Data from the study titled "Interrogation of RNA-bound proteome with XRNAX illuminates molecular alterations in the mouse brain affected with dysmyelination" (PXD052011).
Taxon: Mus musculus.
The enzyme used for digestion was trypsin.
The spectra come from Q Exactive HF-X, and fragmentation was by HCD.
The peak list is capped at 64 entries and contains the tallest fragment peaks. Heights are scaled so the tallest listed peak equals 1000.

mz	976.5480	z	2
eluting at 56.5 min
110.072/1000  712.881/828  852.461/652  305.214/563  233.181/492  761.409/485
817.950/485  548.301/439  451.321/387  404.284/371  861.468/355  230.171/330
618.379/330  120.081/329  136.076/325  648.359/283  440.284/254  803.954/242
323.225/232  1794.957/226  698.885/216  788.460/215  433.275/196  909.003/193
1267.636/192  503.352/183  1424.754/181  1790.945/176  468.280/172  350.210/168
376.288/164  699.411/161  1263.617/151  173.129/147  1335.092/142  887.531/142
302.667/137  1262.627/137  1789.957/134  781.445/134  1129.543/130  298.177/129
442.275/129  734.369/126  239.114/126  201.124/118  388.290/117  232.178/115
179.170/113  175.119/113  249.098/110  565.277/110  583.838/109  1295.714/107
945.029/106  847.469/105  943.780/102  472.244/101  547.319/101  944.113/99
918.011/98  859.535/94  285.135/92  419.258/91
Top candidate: [TMTpro]-QDGEK[TMTpro]EEPLSIV (almost certain, 99%)
Mods: a TMTpro tag on the N-terminus and a TMTpro tag on K5
Theoretical neutral mass: 1951.0759 Da
Precursor mass error: +2.8 ppm
Matched intensity: 35%
Cleavages seen: 9 of 11
From protein: High mobility group nucleosome-binding domain-containing protein 5 (Hmgn5, Q9JL35)
Protein positions: 395-406
Protein's organism: Mus musculus
Precursor neutral mass: 1951.081 Da
Stretches of unproven order: G3-E4, K5-E6
Peaks accounted for: 298.177 is internal PLS, 305.214 is whole tag, 433.275 is b1, 548.301 is b2, 648.359 is b6²⁺, 712.881 is b7²⁺, 734.369 is b4, 761.409 is b8²⁺, 817.950 is b9²⁺, 852.461 is b10-H2O²⁺, 861.468 is b10²⁺, 909.003 is b11-H2O²⁺, 918.011 is b11²⁺, 1295.714 is b6, 1424.754 is b7